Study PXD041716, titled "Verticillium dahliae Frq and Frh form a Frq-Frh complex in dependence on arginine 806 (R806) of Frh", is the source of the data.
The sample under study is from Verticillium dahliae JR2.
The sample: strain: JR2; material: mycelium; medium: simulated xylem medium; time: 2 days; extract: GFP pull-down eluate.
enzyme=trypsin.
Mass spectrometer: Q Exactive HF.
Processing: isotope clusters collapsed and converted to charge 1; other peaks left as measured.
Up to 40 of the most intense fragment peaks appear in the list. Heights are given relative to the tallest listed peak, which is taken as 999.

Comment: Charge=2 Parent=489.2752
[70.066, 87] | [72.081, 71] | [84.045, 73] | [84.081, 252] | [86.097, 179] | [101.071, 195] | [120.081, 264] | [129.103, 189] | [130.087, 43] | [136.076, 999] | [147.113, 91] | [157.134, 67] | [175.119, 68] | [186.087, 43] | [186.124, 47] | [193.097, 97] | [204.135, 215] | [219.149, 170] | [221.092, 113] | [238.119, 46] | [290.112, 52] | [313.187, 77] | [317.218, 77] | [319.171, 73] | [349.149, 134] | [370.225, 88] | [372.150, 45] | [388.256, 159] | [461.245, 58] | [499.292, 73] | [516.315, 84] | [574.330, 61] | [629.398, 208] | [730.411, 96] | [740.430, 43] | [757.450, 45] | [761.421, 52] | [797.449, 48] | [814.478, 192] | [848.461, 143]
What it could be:
  YGQLQALGK [99%]
Modifications: none; Intensity explained: 72%; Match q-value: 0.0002; Observed mass: 976.536 Da; Peptide ends: one end was not made by the enzyme
Matched peaks:
[70.066, 87] [none] | [72.081, 71] [none] | [84.045, 73] [imm Q-NH3] | [84.081, 252] [imm K-NH3] | [86.097, 179] [imm L/I] | [101.071, 195] [imm Q] | [120.081, 264] [none] | [129.103, 189] [y1-H2O] | [130.087, 43] [y1-NH3] | [136.076, 999] [imm Y] | [147.113, 91] [y1] | [157.134, 67] [none] | [175.119, 68] [none] | [186.087, 43] [internal-GQ] | [186.124, 47] [y2-H2O] | [193.097, 97] [a2] | [204.135, 215] [y2] | [219.149, 170] [none] | [221.092, 113] [b2] | [238.119, 46] [none] | [290.112, 52] [none] | [313.187, 77] [internal-LQA] | [317.218, 77] [y3] | [319.171, 73] [none] | [349.149, 134] [b3] | [370.225, 88] [none] | [372.150, 45] [none] | [388.256, 159] [y4] | [461.245, 58] [none] | [499.292, 73] [y5-NH3] | [516.315, 84] [y5] | [574.330, 61] [none] | [629.398, 208] [y6] | [730.411, 96] [none] | [740.430, 43] [y7-NH3] | [757.450, 45] [y7] | [761.421, 52] [none] | [797.449, 48] [y8-NH3] | [814.478, 192] [y8] | [848.461, 143] [none]